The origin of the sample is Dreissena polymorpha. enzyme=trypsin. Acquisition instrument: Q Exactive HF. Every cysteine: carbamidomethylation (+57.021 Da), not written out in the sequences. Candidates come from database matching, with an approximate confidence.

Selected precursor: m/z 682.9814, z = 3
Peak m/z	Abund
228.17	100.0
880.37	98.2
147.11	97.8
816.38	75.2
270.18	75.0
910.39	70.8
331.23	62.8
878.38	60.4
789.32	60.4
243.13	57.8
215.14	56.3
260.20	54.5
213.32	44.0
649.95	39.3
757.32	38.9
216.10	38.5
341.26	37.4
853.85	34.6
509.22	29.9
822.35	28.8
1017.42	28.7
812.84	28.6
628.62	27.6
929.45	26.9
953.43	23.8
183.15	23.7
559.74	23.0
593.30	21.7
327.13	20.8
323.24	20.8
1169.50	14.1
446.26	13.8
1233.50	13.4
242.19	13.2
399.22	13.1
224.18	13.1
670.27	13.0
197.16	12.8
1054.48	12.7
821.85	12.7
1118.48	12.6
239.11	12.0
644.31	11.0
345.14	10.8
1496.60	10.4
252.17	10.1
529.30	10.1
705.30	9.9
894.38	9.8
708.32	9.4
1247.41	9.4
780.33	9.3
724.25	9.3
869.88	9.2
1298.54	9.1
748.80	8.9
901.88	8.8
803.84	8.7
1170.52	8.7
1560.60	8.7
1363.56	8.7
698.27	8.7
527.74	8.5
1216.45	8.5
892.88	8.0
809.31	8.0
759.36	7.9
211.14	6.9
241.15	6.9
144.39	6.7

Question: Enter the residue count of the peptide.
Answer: Peptide length = 18 residues.

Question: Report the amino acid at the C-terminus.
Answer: It is lysine (K).

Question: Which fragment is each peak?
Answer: 147.11: y1, 211.14: b2-NH3, 215.14: int LE-CO, 216.10: int SQ, 228.17: b2, 239.11: int TH, 242.19: y2-H2O, 243.13: int LE, 260.20: y2, 323.24: b3-H2O, 327.13: int ESQ-H2O, 331.23: y3, 341.26: b3, 345.14: int ESQ, 446.26: y4, 509.22: y9²⁺, 527.74: y10-CH4SO²⁺, 529.30: y5-CH4SO, 559.74: y10²⁺, 593.30: y5, 649.95: y17³⁺, 708.32: y6, 757.32: y14-CH4SO²⁺, 780.33: y14-H2O²⁺, 789.32: y14²⁺, 816.38: y8-CH4SO, 821.85: y15-CH4SO²⁺, 853.85: y15²⁺, 878.38: y16-CH4SO²⁺, 880.37: y8, 894.38: b16²⁺, 901.88: y16-NH3²⁺, 910.39: y16²⁺, 929.45: b8, 953.43: y9-CH4SO, 1017.42: y9, 1054.48: y10-CH4SO, 1118.48: y10, 1233.50: y11, 1298.54: y12-CH4SO, 1560.60: y14-NH3

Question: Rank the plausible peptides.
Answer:
#1 VKLESQEDTHGDDM[Oxidation]DALK 99%